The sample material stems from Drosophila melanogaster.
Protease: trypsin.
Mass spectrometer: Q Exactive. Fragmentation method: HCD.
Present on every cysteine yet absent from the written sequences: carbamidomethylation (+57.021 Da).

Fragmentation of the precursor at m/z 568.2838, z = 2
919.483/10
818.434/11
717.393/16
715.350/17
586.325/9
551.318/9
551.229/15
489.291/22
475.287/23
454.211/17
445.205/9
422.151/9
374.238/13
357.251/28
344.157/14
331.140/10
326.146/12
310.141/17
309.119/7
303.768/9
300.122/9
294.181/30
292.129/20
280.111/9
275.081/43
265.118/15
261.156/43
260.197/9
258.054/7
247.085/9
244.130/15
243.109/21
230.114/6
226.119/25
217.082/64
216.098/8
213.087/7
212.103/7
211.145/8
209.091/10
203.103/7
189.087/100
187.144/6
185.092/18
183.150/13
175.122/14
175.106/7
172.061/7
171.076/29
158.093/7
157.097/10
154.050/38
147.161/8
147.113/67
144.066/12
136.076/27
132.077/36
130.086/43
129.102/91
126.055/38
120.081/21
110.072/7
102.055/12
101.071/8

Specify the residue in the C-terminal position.
K (lysine).

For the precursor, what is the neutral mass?
1134.553 Da [(m/z − 1.00728) × 2].

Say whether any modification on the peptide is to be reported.
None to report.

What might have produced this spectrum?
{"SETTNQTLNK": "99%"}

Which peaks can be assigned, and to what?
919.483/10 y8
818.434/11 y7
717.393/16 y6
715.350/17 unknown
586.325/9 y5-NH3
551.318/9 unknown
551.229/15 unknown
489.291/22 unknown
475.287/23 y4
454.211/17 unknown
445.205/9 int TTNQ
422.151/9 unknown
374.238/13 y3
357.251/28 unknown
344.157/14 int TNQ
331.140/10 unknown
326.146/12 int TNQ-H2O
310.141/17 unknown
309.119/7 unknown
303.768/9 unknown
300.122/9 b3-H2O
294.181/30 unknown
292.129/20 unknown
280.111/9 unknown
275.081/43 unknown
265.118/15 unknown
261.156/43 y2
260.197/9 unknown
258.054/7 unknown
247.085/9 unknown
244.130/15 y2-NH3
243.109/21 unknown
230.114/6 unknown
226.119/25 unknown
217.082/64 b2
216.098/8 unknown
213.087/7 unknown
212.103/7 unknown
211.145/8 unknown
209.091/10 unknown
203.103/7 unknown
189.087/100 a2
187.144/6 unknown
185.092/18 unknown
183.150/13 unknown
175.122/14 unknown
175.106/7 unknown
172.061/7 unknown
171.076/29 unknown
158.093/7 unknown
157.097/10 unknown
154.050/38 unknown
147.161/8 unknown
147.113/67 y1
144.066/12 unknown
136.076/27 unknown
132.077/36 unknown
130.086/43 y1-NH3
129.102/91 y1-H2O
126.055/38 unknown
120.081/21 unknown
110.072/7 unknown
102.055/12 imm E
101.071/8 imm Q

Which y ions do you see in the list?
y1, y2, y3, y4, y6, y7 and y8.